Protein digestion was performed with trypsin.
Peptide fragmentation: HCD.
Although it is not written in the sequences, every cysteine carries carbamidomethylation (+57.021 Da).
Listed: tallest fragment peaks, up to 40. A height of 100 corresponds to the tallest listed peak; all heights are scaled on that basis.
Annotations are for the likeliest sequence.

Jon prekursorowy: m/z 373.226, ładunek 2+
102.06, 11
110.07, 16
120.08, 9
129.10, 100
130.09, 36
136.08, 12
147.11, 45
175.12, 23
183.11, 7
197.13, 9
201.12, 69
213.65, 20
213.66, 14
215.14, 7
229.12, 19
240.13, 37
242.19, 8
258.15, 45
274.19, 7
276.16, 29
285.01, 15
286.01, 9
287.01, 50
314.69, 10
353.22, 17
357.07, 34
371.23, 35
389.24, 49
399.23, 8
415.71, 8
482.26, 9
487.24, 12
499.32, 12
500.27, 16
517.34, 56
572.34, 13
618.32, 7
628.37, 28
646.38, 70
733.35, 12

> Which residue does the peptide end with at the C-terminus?
Lysine, i.e. K.

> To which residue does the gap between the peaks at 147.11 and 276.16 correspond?
Observed 129.05, residue mass 129.04, matched to glutamate (E).

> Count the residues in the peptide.
7 amino acid residues.

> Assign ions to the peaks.
147.11 → y1 +K
276.16 → y2 +E
389.24 → y3 +L
646.38 → y6 +ASV
258.15 → b3 +VAS
129.10 → y1-18
130.09 → y1-17
371.23 → y3-18
628.37 → y6-18
314.69 → y6-18^2
240.13 → b3-18
102.06 → imm. E

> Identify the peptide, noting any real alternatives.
{"VASVLEK": "98%"}